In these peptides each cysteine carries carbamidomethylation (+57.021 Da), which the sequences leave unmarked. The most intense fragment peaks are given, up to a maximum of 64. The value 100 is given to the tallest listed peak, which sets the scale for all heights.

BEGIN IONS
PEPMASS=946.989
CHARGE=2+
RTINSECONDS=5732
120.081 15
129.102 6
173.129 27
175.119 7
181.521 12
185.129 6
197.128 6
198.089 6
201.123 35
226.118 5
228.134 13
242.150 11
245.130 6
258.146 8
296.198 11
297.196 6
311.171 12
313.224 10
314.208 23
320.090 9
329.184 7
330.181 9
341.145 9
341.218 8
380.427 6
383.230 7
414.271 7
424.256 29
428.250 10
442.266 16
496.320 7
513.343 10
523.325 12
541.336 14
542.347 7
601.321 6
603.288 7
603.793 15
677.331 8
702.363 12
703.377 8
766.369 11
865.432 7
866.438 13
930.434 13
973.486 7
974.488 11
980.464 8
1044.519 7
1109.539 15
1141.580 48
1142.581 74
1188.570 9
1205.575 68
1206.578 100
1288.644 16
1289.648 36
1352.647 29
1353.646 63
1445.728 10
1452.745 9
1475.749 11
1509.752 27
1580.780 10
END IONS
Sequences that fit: {"SLLAGVFPGADVTM[Oxidation]LEEK": "probable, 90%"}
Modified residues: oxidation on M14
Elemental formula: C84H137N19O28S
Theoretical neutral mass: 1891.9601 Da
Matched intensity: 54%
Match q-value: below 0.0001
Protein match: Dynein heavy chain, cytoplasmic (TGME49_294550, S8FCG7)
Neutral mass: 1891.963 Da
Matched peaks: 1206.578 = y11 isotope, 1205.575 = y11, 1141.580 = y11-CH4SO, 201.123 = b2, 1352.647 = y12, 424.256 = b5-H2O, 173.129 = a2, 314.208 = b3, 442.266 = b5, 1288.644 = y12-CH4SO, 120.081 = immonium F, 541.336 = b6, 228.134 = int(AGV), 523.325 = b6-H2O, 296.198 = b3-H2O, 242.150 = int(LAG), 766.369 = y6, 513.343 = a6, 341.145 = int(PGAD), 341.218 = int(LAGV), 980.464 = y8, 258.146 = y2-H2O, 1044.519 = y10-CH4SO, 414.271 = a5, 865.432 = y7, 603.288 = y11(2+), 601.321 = y5-CH4SO, 129.102 = y1-H2O, 226.118 = int(PGA)

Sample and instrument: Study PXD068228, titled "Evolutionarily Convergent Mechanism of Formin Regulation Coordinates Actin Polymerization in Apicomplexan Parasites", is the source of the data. The origin of the sample is Toxoplasma gondii ME49. The sample: strain: ME49; extract: in-gel tryptic digest. Digestion was done with trypsin. The spectra were recorded on Orbitrap Eclipse.